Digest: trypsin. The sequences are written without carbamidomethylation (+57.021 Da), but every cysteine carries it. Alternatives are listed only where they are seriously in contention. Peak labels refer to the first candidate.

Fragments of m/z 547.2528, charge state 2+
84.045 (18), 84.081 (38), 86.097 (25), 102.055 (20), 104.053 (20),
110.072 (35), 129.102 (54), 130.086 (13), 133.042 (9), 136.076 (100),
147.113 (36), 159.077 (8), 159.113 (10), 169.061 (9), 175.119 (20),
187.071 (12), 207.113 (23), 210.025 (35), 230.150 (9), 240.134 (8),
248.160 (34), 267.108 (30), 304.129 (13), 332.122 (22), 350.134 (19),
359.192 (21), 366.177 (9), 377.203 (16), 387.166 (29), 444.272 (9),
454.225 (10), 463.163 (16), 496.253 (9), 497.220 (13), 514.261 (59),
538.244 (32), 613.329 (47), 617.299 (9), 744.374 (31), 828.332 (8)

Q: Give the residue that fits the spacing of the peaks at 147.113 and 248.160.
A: The gap comes to 101.047. The residue that fits is threonine (T), residue mass 101.048.

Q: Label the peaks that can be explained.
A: Imm-E-H2O (84.045) | Imm-K-NH3 (84.081) | a1 (102.055) | Imm-M (104.053) | Imm-H (110.072) | y1-H2O (129.102) | y1-NH3 (130.086) | Imm-Y (136.076) | y1 (147.113) | a2 (159.077) | b2-H2O (169.061) | b2 (187.071) | y2-H2O (230.150) | y2 (248.160) | int(HE) (267.108) | b3-H2O (332.122) | b3 (350.134) | y3-H2O (359.192) | int(VHE) (366.177) | y3 (377.203) | y7++ (454.225) | b4-H2O (463.163) | y4-H2O (496.253) | int(MVHE) (497.220) | y4 (514.261) | prec-H2O++ (538.244) | y5 (613.329) | y6 (744.374) | b7-H2O (828.332)

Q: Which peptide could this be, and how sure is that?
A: EGYMVHETK
Confidence in the match: confident

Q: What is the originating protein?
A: Glycerol-3-phosphate 2-O-acyltransferase 4 (GPAT4, Q9LMM0), residues 210 to 218.

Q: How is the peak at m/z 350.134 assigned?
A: m/z 350.134, ion b3, the first 3 residues (EGY), charge 1+.

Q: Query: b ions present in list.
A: b2 and b3.